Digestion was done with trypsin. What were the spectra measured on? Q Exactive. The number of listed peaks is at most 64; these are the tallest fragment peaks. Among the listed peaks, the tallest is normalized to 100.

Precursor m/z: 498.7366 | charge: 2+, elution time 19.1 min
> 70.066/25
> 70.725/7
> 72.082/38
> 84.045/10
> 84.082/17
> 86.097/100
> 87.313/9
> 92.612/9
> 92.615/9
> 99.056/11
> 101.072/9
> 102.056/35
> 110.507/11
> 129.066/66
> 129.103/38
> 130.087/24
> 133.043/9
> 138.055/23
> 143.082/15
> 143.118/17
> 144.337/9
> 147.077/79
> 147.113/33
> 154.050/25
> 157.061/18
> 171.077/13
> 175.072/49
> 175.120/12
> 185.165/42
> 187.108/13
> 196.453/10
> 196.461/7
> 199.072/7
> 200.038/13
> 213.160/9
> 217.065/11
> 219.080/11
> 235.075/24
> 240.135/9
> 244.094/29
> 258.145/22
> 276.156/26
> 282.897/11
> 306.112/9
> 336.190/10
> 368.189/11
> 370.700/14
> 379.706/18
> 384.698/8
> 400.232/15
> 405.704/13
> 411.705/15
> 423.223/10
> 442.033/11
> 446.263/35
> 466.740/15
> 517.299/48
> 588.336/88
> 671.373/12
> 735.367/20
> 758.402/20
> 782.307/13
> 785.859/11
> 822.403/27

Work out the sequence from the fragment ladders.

With a charge of 2+, the precursor at m/z 498.7366 amounts to 995.459 Da as a neutral molecule.

y series, C-terminal residue first, counted from water plus a proton (19.018):
y1 147.113: +128.095 = K
y2 276.156: +129.043 = E
y4 446.263: +170.107 = maybe A + V, or G + L/I; order not shown
y5 517.299: +71.036 = A
y6 588.336: +71.037 = A
y7 735.367: +147.031 = M(+15.99)
y8 822.403: +87.036 = S
The gap from the last y ion to the whole peptide (MH+) is 174.06, which corresponds to maybe S + S

From these steps alone: {174.06}SM[+15.9949]AA{170.107}EK.

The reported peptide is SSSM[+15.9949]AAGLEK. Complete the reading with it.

SS weighs 174.064, for the gap of 174.06.
GL weighs 170.106, for the gap of 170.107.
Whole peptide: calculated 995.459 Da, measured 995.459.

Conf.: 0.99
Annotated peaks: imm. E-H2O at 84.05, imm. K-NH3 at 84.08, imm. L/I at 86.10, internal AG-CO at 101.07, imm. E at 102.06, internal AG at 129.07, y_1-H2O+ at 129.10, y_1-NH3+ at 130.09, internal AA at 143.08, a_2+ at 147.08, y_1+ at 147.11, b_2-H2O+ at 157.06, b_2+ at 175.07, internal SM[+15.9949]-H2O at 217.07, internal M[+15.9949]A at 219.08, internal SM[+15.9949] at 235.08, b_3-H2O+ at 244.09, y_2-H2O+ at 258.15, y_2+ at 276.16, internal SM[+15.9949]A at 306.11, y_7-CH4SO++ at 336.19, y_7++ at 368.19, y_8-CH4SO++ at 379.71, y_8++ at 411.71, y_4+ at 446.26, precursor-CH4SO++ at 466.74, y_5+ at 517.30, y_6+ at 588.34, y_7-CH4SO+ at 671.37, y_7+ at 735.37, y_8-CH4SO+ at 758.40, y_8+ at 822.40